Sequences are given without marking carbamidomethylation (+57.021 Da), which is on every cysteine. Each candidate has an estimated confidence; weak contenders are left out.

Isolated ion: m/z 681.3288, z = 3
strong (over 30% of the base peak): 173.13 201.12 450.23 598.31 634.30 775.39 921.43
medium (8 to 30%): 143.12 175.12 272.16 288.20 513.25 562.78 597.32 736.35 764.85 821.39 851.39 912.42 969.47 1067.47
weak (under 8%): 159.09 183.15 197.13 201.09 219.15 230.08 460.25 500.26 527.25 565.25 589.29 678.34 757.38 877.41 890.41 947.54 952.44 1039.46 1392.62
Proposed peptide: SIAELGIYPAVDPLDSTSR with a calcium ion in place of two protons (+37.947 Da) (unlocalised)
P(correct): 0.90
Species: Phaeodactylum tricornutum
Matched peaks: y1 (175.12); y4 (450.23); y6 (678.34); y7 (775.39); y14(2+) (764.85); y15(2+) (821.39); y17(2+) (921.43); b2 (201.12); b3 (272.16); y7-18 (757.38); y16-17(2+) (877.41); y17-18(2+) (912.42); y18-17(2+) (969.47); a2 (173.13); int(AE) (201.09)

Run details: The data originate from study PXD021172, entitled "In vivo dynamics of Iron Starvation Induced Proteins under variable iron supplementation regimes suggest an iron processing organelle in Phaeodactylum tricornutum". The material is from Phaeodactylum tricornutum. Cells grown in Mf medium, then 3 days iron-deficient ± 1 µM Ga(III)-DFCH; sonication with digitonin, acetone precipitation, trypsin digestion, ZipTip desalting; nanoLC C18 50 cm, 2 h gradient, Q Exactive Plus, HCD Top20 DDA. The proteins were cleaved with trypsin. Spectra were acquired on Q Exactive Plus.